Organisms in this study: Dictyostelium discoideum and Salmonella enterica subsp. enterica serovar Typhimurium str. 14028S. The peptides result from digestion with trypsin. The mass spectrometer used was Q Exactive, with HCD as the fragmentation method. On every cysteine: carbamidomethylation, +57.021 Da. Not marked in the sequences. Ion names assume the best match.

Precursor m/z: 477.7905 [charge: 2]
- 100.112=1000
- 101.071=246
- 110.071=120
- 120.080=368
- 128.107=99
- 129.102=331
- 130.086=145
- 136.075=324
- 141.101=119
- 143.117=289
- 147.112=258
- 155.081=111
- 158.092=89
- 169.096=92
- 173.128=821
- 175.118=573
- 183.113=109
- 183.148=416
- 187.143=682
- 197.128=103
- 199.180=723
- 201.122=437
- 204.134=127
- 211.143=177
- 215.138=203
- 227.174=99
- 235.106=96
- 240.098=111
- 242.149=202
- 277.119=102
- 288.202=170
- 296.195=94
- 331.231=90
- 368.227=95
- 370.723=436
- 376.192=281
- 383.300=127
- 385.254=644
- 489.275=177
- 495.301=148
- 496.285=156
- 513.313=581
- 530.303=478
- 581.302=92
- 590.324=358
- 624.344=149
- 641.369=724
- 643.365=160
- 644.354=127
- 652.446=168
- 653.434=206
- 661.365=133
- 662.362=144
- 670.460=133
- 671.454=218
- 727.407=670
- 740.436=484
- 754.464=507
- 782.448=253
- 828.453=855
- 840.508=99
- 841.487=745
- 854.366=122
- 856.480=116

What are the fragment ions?
a2 at 173.128, y7 at 841.487, y5 at 641.369, y3 at 385.254, y4 at 513.313, y1 at 175.118, b2 at 201.122, imm(Q) at 101.071, y2 at 288.202, y4-NH3 at 496.285, y5-NH3 at 624.344, y4-H2O at 495.301, b2-H2O at 183.113, y3-NH3 at 368.227, b3-H2O at 296.195, y1-NH3 at 158.092

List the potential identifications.
1) LSLQQPIR (confidence 99%)

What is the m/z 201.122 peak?
m/z 201.122 is b2: the first 2 residues (LS), charge 1+.

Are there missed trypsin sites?
It has none.

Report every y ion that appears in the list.
y1, y2, y3, y4, y5 and y7.